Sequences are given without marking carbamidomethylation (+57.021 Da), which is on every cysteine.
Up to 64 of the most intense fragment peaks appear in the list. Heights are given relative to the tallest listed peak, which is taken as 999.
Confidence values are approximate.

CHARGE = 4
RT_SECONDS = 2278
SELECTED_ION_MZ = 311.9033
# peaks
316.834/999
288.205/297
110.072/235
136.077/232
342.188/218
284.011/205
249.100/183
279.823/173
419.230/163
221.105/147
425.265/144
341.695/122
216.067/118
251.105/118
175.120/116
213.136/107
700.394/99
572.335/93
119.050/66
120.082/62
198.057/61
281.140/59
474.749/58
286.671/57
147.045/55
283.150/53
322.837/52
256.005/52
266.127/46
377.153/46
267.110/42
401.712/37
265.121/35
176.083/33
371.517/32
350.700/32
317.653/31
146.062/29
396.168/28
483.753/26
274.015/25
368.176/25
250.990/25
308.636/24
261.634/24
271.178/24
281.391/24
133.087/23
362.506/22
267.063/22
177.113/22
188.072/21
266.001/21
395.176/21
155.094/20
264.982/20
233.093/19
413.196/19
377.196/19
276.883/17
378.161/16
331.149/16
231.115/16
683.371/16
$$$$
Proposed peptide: DYEHQFHLR
Confidence: 99%
Not ruled out: -
Mods: none
Molecular formula: C56H77N17O16
Monoisotopic mass: 1243.5734 Da
Precursor mass error: +8.6 ppm
Protein match: Rab GTPase-binding effector protein 1 (RABEP1, Q15276)
Position in protein: 127-135
Taxon: Homo sapiens
Neutral mass: 1243.584 Da
Matched peaks: immonium H at 110.072; immonium F at 120.082; immonium Y at 136.077; y1 at 175.120; y3++ at 213.136; int EH-H2O at 249.100; a2 at 251.105; int HQ at 266.127; int EH at 267.110; y2-NH3 at 271.178; y6+++ at 279.823; y4++ at 286.671; y2 at 288.205; y7+++ at 322.837; y5-NH3++ at 342.188; y5++ at 350.700; y8+++ at 377.196; int HQF at 413.196; y6++ at 419.230; y3 at 425.265; y7-H2O++ at 474.749; y7++ at 483.753; y4 at 572.335; y5-NH3 at 683.371; y5 at 700.394

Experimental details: The analysed material came from Homo sapiens. Digestion: trypsin. Method used for fragmentation: HCD.